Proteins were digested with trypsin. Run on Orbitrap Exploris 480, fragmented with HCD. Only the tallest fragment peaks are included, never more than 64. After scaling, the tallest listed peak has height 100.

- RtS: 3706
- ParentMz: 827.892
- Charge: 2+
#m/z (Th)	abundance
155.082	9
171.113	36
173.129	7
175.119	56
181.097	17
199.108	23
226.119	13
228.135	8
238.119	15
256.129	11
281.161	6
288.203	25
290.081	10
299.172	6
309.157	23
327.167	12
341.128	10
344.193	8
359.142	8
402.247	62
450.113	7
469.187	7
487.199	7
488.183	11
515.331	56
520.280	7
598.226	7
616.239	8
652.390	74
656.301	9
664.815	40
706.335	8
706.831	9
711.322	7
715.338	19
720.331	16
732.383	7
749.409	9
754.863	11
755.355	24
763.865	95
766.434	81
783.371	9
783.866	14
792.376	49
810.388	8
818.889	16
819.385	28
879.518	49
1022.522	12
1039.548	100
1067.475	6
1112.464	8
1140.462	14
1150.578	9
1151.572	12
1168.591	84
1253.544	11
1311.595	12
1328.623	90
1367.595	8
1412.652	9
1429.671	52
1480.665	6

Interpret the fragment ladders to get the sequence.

In neutral form, the 2+ precursor at m/z 827.892 has a mass of 1653.769 Da.

y series, C-terminal end first, starting from the mass of water plus a proton (19.018):
y1 175.119: +156.101 = R
y2 288.203: +113.084 = L/I
y3 402.247: +114.044 = N
y4 515.331: +113.084 = L/I
y5 652.390: +137.059 = H
y6 766.434: +114.044 = N
y7 879.518: +113.084 = L/I
y8 1039.548: +160.030 = C(+57.02)
y9 1168.591: +129.043 = E
y10 1328.623: +160.032 = C(+57.02)
y11 1429.671: +101.048 = T
From: last y ion; to: whole peptide (MH+); difference: 225.11 = perhaps P + Q (order unknown)

Reading the b ions from the N-terminus, with a proton (1.007) as the start:
b ion 226.119: +225.112 = perhaps P + Q (order unknown)
b ion 327.167: +101.048 = T
b ion 487.199: +160.032 = C(+57.02)
b ion 616.239: +129.040 = E
b ion 1140.462: +524.223 = a gap, left open
b ion 1253.544: +113.082 = L/I
b ion 1367.595: +114.051 = N
b ion 1480.665: +113.070 = L/I
The last b ion falls 156.10 short of MH+ minus water, which corresponds to R

Together the steps give {225.112}TC[Carbamidomethyl]EC[Carbamidomethyl]LNHLNLR, with each open stretch written as its mass. I and L are not distinguished.

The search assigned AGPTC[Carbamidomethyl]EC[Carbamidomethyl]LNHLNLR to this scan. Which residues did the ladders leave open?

Gap 225.112 -> AGP (225.111)
The peptide's calculated mass is 1653.772 Da.

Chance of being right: 0.99
Fragment ions: {"155.082": "GP internal", "171.113": "PT-CO internal", "175.119": "y1", "181.097": "PT-H2O internal", "199.108": "PT internal", "226.119": "b3", "228.135": "LN internal", "238.119": "GPT-H2O internal", "256.129": "GPT internal", "288.203": "y2", "290.081": "C[Carbamidomethyl]E internal", "299.172": "a4", "309.157": "b4-H2O", "327.167": "b4", "341.128": "PTC[Carbamidomethyl]-H2O internal", "359.142": "PTC[Carbamidomethyl] internal", "402.247": "y3", "450.113": "C[Carbamidomethyl]EC[Carbamidomethyl] internal", "469.187": "b5-H2O", "487.199": "b5", "488.183": "PTC[Carbamidomethyl]E internal", "515.331": "y4", "520.280": "y8++", "598.226": "b6-H2O", "616.239": "b6", "652.390": "y5", "656.301": "y10-NH3++", "664.815": "y10++", "706.335": "y11-H2O++", "706.831": "y11-NH3++", "715.338": "y11++", "749.409": "y6-NH3", "754.863": "y12-H2O++", "755.355": "y12-NH3++", "763.865": "y12++", "766.434": "y6", "783.371": "y13-H2O++", "783.866": "y13-NH3++", "792.376": "y13++", "818.889": "parent-H2O++", "819.385": "parent-NH3++", "879.518": "y7", "1022.522": "y8-NH3", "1039.548": "y8", "1112.464": "a10", "1140.462": "b10", "1150.578": "y9-H2O", "1151.572": "y9-NH3", "1168.591": "y9", "1253.544": "b11", "1311.595": "y10-NH3", "1328.623": "y10", "1367.595": "b12", "1412.652": "y11-NH3", "1429.671": "y11", "1480.665": "b13"}